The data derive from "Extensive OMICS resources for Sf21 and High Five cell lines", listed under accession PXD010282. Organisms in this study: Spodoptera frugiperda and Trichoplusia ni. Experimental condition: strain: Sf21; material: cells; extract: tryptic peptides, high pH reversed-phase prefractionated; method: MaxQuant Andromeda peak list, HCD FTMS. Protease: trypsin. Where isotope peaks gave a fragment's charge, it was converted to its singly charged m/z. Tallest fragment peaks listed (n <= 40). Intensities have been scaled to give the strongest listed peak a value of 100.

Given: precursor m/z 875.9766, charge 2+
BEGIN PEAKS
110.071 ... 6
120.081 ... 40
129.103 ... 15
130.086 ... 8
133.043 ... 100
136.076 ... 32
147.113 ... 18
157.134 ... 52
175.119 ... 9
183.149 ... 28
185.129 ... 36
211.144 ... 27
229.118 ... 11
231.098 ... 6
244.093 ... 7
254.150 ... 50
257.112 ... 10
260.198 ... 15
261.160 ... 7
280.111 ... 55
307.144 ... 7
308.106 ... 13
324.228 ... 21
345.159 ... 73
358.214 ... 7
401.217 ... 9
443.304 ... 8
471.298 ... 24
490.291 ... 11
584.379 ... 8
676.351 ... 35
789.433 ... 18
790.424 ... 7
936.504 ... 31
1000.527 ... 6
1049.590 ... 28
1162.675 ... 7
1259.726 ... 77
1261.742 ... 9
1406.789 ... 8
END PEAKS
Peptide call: AIC[Carbamidomethyl]FPILFLGETEIK (85%); or AIC[Carbamidomethyl]FPIIFLGETEIK (15%)
Theoretical neutral mass: 1749.9375 Da | Precursor mass error: +0.6 ppm | Intensity explained: 82% | Order not fixed by the main ion series: A1-I2, G10-E11, T12-E13
Peak labels (first sequence): {"120.081": "immonium F", "129.103": "y1-H2O", "130.086": "y1-NH3", "133.043": "immonium C(cam)", "147.113": "y1", "157.134": "a2", "183.149": "int(PI-CO)", "185.129": "b2", "211.144": "int(PI)", "231.098": "int(ET)", "260.198": "y2", "261.160": "int(LF)", "280.111": "int(C[Carbamidomethyl]F-CO)", "308.106": "int(C[Carbamidomethyl]F)", "324.228": "int(PIL)", "345.159": "b3", "358.214": "int(FPI)", "471.298": "int(FPIL)", "490.291": "y4", "584.379": "int(PILFL)", "676.351": "y6", "789.433": "y7", "936.504": "y8", "1049.590": "y9", "1162.675": "y10", "1259.726": "y11", "1406.789": "y12"}